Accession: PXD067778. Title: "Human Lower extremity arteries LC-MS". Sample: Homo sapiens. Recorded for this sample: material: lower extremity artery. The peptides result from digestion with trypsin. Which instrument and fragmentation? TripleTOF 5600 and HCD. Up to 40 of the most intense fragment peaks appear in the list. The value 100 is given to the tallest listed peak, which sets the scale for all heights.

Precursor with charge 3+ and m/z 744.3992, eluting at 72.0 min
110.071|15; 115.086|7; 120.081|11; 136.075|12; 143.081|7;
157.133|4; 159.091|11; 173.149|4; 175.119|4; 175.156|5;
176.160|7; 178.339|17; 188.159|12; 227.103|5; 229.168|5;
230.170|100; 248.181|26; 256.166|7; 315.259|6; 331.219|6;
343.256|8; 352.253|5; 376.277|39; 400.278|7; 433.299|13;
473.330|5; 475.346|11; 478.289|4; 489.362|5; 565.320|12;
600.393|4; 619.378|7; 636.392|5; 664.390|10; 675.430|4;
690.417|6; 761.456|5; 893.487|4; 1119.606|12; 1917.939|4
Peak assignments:
* 376.28 = y1
* 1119.61 = y8
* 331.22 = b1
* 478.29 = b2
* 565.32 = b3
* 664.39 = b4
* 636.39 = a4
* 110.07 = imm. H
* 120.08 = imm. F
* 136.08 = imm. Y
* 159.09 = imm. W
* 230.17 = cleaved tag
Shortlist: {"(+229.16)-TFSVWYVPEVTGTHK(+229.16), carrying a sodium ion in place of a proton (+21.982 Da) at an undetermined site": 0.40, "another sequence or form": 0.60}
Neutral mass: 2230.176 Da